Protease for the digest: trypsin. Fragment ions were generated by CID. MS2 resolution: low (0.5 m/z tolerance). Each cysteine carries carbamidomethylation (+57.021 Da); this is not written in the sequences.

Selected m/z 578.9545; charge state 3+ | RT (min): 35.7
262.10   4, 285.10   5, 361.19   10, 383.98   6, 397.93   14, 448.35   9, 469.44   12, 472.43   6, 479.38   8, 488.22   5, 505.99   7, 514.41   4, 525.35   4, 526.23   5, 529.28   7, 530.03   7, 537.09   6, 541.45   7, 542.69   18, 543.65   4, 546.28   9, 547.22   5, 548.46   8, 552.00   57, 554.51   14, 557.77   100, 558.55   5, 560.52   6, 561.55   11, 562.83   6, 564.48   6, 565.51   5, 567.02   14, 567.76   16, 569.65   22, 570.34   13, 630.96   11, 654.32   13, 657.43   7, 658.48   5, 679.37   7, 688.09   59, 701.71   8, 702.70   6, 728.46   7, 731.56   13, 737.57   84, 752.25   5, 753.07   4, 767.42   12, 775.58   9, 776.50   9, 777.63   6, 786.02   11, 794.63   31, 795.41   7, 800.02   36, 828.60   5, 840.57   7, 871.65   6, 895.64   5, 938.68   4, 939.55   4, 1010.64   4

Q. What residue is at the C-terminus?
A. Lysine, i.e. K.

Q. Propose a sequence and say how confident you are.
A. M[+15.9949]NVNIHDKIENYTK
Probability correct: 99%
Other possibilities: n/a

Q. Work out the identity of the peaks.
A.
* 525.35 = y_4
* 654.32 = y_5
* 767.42 = y_6
* 895.64 = y_7
* 448.35 = y_7++
* 1010.64 = y_8
* 505.99 = y_8++
* 630.96 = y_10++
* 688.09 = y_11++
* 737.57 = y_12++
* 794.63 = y_13++
* 262.10 = b_2
* 361.19 = b_3
* 840.57 = b_7
* 541.45 = b_9++
* 570.34 = b_5-H2O

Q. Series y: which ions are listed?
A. y4, y5, y6, y7, y8, y10, y11, y12 and y13.

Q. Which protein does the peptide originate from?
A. Pyruvate flavodoxin ferredoxin oxidoreductase, alpha subunit (porA, A0A0H3K8F3), residues 547 to 560.